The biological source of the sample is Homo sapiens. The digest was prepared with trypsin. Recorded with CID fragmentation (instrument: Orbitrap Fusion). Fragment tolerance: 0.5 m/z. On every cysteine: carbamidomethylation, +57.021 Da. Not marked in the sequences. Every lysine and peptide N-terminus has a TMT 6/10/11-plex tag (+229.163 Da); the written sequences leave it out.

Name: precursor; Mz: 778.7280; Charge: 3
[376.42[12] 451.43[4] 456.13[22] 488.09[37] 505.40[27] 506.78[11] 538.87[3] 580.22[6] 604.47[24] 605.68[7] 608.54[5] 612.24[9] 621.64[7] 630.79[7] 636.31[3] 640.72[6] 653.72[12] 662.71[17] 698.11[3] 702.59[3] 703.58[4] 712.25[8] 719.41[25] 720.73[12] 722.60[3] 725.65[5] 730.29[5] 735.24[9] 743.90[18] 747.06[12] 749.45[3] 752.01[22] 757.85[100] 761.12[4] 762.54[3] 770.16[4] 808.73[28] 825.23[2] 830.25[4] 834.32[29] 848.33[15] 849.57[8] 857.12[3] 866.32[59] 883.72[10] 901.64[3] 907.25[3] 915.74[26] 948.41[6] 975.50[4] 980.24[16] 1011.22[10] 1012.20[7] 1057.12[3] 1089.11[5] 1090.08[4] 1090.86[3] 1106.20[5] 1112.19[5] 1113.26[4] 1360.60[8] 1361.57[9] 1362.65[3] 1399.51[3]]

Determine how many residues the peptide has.
Length: 16 residues.

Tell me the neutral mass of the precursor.
It comes to 2333.162 Da, via (m/z − 1.00728) × 3.

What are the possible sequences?
1) RPM[Oxidation]ATGDTFTYEDVEK: 99%

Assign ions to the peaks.
376.42 y1 +K; 505.40 y2 +E; 604.47 y3 +V; 719.41 y4 +D; 848.33 y5 +E; 1360.60 y9; 488.09 b7^2+; 662.71 b10^2+ +TFT; 743.90 b11^2+ +Y; 866.32 b13^2+ +ED; 915.74 b14^2+ +V; 980.24 b15^2+ +E; 757.85 y11-H2O^2+; 612.24 b9^2+ or b3-H2O; 735.24 b11-H2O^2+ or b11-NH3^2+; 808.73 b12^2+ or y12-H2O^2+